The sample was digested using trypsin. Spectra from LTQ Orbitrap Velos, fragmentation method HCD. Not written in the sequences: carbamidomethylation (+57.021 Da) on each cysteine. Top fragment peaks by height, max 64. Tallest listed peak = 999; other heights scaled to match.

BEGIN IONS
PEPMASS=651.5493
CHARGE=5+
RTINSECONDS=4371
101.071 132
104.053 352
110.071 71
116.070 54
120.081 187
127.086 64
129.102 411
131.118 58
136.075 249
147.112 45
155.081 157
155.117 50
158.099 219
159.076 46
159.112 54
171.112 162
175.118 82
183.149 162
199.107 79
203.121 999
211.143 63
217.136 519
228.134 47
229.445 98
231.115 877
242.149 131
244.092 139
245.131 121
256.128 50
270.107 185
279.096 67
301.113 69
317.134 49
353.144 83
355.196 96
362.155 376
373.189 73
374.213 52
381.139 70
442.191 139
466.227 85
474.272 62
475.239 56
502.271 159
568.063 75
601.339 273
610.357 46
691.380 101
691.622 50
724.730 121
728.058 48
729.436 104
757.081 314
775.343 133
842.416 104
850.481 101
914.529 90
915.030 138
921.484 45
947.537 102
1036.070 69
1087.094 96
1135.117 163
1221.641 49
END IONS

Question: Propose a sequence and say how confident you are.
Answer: {"MVMIQDGPLPTGADKPLRITGDAFKVQQAR": "99%"}

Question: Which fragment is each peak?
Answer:
- Q immonium, 101.071
- M immonium, 104.053
- F immonium, 120.081
- GP-CO internal, 127.086
- GP internal, 155.081
- TG internal, 159.076
- PT-CO internal, 171.112
- y1, 175.118
- PL-CO internal, 183.149
- PT internal, 199.107
- a2, 203.121
- PL internal, 211.143
- MI-CO internal, 217.136
- VQ internal, 228.134
- b2, 231.115
- IQ internal, 242.149
- QD internal, 244.092
- MI internal, 245.131
- PTG internal, 256.128
- DGP internal, 270.107
- QDG internal, 301.113
- b3, 362.155
- MIQ internal, 373.189
- y3, 374.213
- PTGAD internal, 442.191
- y8++, 474.272
- b4, 475.239
- y4, 502.271
- y5, 601.339
- y20+++, 724.730
- y6, 729.436
- y21+++, 757.081
- b7, 775.343
- y15++, 850.481
- y16++, 914.529
- y16++ 13C, 915.030
- y8, 947.537
- y19++, 1036.070
- y21++, 1135.117

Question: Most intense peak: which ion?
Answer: m/z 203.121 is labelled a2, which refers to the first 2 residues (MV), charge 1+, minus CO.